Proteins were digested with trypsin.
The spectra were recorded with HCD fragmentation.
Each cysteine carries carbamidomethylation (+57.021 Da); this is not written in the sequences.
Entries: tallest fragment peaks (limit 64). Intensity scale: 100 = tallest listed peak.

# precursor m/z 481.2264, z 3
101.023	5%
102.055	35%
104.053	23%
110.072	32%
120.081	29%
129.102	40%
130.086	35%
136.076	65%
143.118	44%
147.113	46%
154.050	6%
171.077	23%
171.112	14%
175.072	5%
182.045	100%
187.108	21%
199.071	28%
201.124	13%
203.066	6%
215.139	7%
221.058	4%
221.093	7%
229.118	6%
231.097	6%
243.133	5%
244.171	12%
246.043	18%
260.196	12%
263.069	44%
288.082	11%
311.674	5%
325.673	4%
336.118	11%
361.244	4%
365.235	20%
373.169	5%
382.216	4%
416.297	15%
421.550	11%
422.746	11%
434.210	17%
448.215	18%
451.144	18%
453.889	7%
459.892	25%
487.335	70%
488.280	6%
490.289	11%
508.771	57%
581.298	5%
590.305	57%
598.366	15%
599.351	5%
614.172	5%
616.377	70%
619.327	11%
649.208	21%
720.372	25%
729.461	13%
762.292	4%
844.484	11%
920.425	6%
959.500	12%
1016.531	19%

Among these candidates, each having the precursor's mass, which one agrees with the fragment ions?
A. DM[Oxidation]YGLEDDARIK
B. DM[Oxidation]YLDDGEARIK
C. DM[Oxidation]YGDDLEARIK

C

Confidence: secure
Assignments: {"147.11": "y1 +K", "260.20": "y2 +I", "416.30": "y3 +R", "487.34": "y4 +A", "244.17": "y4^2", "616.38": "y5 +E", "729.46": "y6 +L", "365.24": "y6^2", "844.48": "y7 +D", "422.75": "y7^2", "1016.53": "y9 +GD", "508.77": "y9^2", "590.31": "y10^2 +Y", "263.07": "b2 +DM[Oxidation]", "129.10": "y1-H2O", "130.09": "y1-NH3", "598.37": "y5-H2O", "599.35": "y5-NH3", "581.30": "y10-H2O^2", "199.07": "b2-CH4SO", "649.21": "b6-CH4SO", "762.29": "b7-CH4SO", "459.89": "prec-CH4SO^3", "201.12": "internal-DL-CO", "215.14": "internal-LE-CO", "221.09": "internal-YG", "229.12": "internal-DL", "243.13": "internal-LE", "288.08": "internal-GDD", "336.12": "internal-YGD", "451.14": "internal-YGDD", "102.06": "Imm-E", "104.05": "Imm-M", "136.08": "Imm-Y"}